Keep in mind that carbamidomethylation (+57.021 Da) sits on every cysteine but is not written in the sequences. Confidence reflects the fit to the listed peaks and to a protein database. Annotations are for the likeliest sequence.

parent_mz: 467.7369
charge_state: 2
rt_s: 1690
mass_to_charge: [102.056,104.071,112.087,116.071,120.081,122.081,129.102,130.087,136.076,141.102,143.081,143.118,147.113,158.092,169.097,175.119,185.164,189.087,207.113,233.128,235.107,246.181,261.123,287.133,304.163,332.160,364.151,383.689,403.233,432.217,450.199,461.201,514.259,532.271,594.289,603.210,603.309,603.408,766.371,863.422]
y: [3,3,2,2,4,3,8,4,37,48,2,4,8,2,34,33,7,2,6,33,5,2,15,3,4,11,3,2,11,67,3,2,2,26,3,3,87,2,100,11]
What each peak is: y1 +R = 175.119; y2 +E = 304.163; y3 +V = 403.233; y4 +E = 532.271; y5 +A = 603.309; y6 +Y = 766.371; y6 2+ = 383.689; y7 +P = 863.422; y7 2+ = 432.217; b2 +AP = 169.097; b3 +Y = 332.160; y1-NH3 = 158.092; y2-NH3 = 287.133; y4-H2O = 514.259; a2 = 141.102; int YA-CO = 207.113; int PY-CO = 233.128; int YA = 235.107; int PY = 261.123; int YAE = 364.151; int PYAE = 461.201; imm. E = 102.056; imm. R-NH3 = 112.087; imm. Y = 136.076
Sequences that fit:
1. APYAEVER [very strong, 99%]
Mods: none; Backbone bonds with an ion: 7 of 7; From protein: Uncharacterized protein (AXG93_2584s1480, A0A176VGN8); Protein positions: 488-495; Measured neutral mass: 933.459 Da

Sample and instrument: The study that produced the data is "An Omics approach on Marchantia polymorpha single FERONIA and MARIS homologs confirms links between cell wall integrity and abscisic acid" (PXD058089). The origin of the sample is Marchantia polymorpha. Sample details: run type: fraction series; material: thallus with rhizoids; pooled conditions: Tak-1, Tak-2, Mpfer-1, Mpmri-1; extract: strong cation exchange fractionation; fraction: SCX fraction 6. Protease used: trypsin. The instrument in this experiment was Q Exactive Plus; ions were fragmented by HCD.